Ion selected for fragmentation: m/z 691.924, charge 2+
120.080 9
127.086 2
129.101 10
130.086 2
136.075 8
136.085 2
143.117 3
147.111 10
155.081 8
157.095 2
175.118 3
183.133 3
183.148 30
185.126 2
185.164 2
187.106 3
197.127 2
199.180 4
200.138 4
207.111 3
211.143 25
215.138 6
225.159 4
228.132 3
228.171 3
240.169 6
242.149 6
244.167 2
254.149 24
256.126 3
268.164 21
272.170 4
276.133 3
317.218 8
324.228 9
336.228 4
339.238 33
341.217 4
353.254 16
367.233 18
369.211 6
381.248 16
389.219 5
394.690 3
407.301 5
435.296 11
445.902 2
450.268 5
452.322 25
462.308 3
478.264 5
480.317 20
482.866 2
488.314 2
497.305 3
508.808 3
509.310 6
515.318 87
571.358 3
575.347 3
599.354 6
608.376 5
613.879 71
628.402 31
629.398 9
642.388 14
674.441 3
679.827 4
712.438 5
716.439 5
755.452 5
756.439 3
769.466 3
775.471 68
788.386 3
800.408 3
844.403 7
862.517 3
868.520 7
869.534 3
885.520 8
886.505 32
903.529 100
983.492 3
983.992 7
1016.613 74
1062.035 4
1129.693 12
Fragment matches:
147.111,y1
317.218,y3
515.318,y5
628.402,y6
775.471,y7
903.529,y8
1016.613,y9
508.808,y9(2+)
1129.693,y10
613.879,y11(2+)
642.388,y12(2+)
157.095,b2
254.149,b3
367.233,b4
480.317,b5
608.376,b6
868.520,b8
130.086,y1-NH3
497.305,y5-H2O
885.520,y8-H2O
886.505,y8-NH3
462.308,b5-H2O
129.101,a2
339.238,a4
452.322,a5
127.086,int. GP-CO
155.081,int. GP
183.148,int. PL-CO
211.143,int. PL
242.149,int. LQ
256.126,int. PTG
268.164,int. GPL
276.133,int. QF
324.228,int. PLL
369.211,int. LPTG
381.248,int. GPLL
389.219,int. LQF
599.354,int. PLLQF
712.438,int. PLLQFL
120.080,imm. F
Putative IDs:
1. VGPLLQFLPTGIK - 0.99
Modifications: none
Elemental formula: C67H111N15O16
Bond coverage: 10 of 12
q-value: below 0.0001
Source protein: PH domain-containing protein (WMQ36_18190, A0ABV1D956)
Species: Enterocloster hominis
Neutral mass: 1381.833 Da

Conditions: Recorded for this sample: material: cell lysate; treatment: vehicle (DMSO); time: 4 h. The peptides come from proteins digested with trypsin. Mass spectrometer: Orbitrap Fusion.